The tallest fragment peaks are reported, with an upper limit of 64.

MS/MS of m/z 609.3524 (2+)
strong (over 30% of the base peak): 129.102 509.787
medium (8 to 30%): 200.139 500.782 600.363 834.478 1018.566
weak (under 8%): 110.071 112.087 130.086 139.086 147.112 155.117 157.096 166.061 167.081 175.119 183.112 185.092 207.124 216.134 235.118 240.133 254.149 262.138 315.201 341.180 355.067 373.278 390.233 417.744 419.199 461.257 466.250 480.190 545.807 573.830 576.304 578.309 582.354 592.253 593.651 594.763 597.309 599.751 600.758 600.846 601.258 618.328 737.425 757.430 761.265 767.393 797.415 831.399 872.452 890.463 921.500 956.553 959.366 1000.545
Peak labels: {"147.11": "y1", "262.14": "y2", "390.23": "y3", "600.36": "y5", "737.43": "y6", "834.48": "y7", "417.74": "y7²⁺", "921.50": "y8", "461.26": "y8²⁺", "1018.57": "y9", "509.79": "y9²⁺", "573.83": "y10²⁺", "200.14": "b2", "618.33": "b6", "956.55": "b9", "129.10": "y1-H2O", "130.09": "y1-NH3", "582.35": "y5-H2O", "1000.55": "y9-H2O", "500.78": "y9-H2O²⁺", "183.11": "b2-NH3", "600.85": "prec-NH3²⁺", "157.10": "internal PS-CO", "167.08": "internal PS-H2O", "185.09": "internal PS", "207.12": "internal PH-CO", "235.12": "internal PH", "419.20": "internal PSPH", "110.07": "imm(H)"}
Peptide call: AKPSPHPIKDK
Estimated probability: 99%
Close rivals: n/a
Modifications: none | Molecular formula: C55H92N16O15 | Theoretical neutral mass: 1216.6928 Da | Mass error: -2.1 ppm | Explained intensity: 74% | Bond coverage: 9 of 10 | Source protein: MYND-type zinc finger-containing chromatin reader ZMYND8 (ZMYND8, Q9ULU4) | Neutral mass: 1216.690 Da

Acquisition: Sample from Homo sapiens. Sample details: strain: K562; treatment: none (nuclear proteome); extract: nuclear extract, FASP digest; method: label-free, SAX fractionation; fraction: SAX pH 11. Enzymatic digestion was performed using trypsin. MS/MS fragmentation: HCD.